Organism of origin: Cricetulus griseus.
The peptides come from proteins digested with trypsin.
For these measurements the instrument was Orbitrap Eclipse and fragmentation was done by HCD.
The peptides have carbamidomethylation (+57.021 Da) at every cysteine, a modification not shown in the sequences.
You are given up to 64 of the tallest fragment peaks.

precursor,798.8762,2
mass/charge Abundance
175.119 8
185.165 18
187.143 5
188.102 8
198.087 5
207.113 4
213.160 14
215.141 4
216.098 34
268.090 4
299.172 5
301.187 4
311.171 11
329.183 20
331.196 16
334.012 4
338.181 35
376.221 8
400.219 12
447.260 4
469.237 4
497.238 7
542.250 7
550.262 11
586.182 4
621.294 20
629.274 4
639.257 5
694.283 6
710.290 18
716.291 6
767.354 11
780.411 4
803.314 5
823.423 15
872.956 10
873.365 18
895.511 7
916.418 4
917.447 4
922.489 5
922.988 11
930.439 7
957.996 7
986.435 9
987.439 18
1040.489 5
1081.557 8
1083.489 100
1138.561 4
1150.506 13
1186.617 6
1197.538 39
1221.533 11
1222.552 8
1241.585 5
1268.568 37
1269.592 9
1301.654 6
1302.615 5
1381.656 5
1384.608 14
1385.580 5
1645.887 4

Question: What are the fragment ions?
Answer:
mz,ion
175.119,y1
187.143,internal TL-CO
188.102,a2
198.087,b2-H2O
215.141,internal TL
216.098,b2
299.172,internal LAN
301.187,a3
311.171,b3-H2O
329.183,b3
338.181,y2
400.219,b4
497.238,b5-NH3
542.250,y8++
550.262,y4
710.290,y5
873.365,y6
986.435,y7
1083.489,y8
1197.538,y9
1268.568,y10
1381.656,y11

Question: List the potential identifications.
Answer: NTLANPLYCPDYR, 99%